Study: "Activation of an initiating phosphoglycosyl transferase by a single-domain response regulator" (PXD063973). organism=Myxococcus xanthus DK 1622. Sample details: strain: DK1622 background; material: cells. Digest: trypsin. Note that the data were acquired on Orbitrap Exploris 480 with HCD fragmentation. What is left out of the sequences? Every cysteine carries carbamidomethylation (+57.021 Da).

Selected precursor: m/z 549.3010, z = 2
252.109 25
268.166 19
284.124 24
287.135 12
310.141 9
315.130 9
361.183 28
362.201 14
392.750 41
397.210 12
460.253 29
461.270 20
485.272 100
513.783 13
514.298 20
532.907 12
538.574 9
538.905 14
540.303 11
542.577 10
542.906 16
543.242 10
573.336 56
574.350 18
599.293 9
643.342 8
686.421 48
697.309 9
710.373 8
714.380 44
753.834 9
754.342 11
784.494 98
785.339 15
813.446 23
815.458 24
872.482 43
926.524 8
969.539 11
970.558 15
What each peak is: y3 +GER 361.183, y4 +V 460.253, y5 +L 573.336, y6 +I 686.421, y7 +E 815.458, y8 +G 872.482, y9 +P 969.539, y9++ 485.272, y10++ +G 513.783, y2-NH3 287.135, int. PGE 284.124, int. PGEI 397.210
Proposed peptide: AGPGEILVGER
Estimated confidence: 99%
Other possibilities: none
Modified residues: none; Calculated monoisotopic mass: 1096.5877 Da; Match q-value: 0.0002; Protein: Response regulator/adenylate cyclase (MXAN_7396, Q1CVS0); Residues whose order the peaks leave open: G9-R11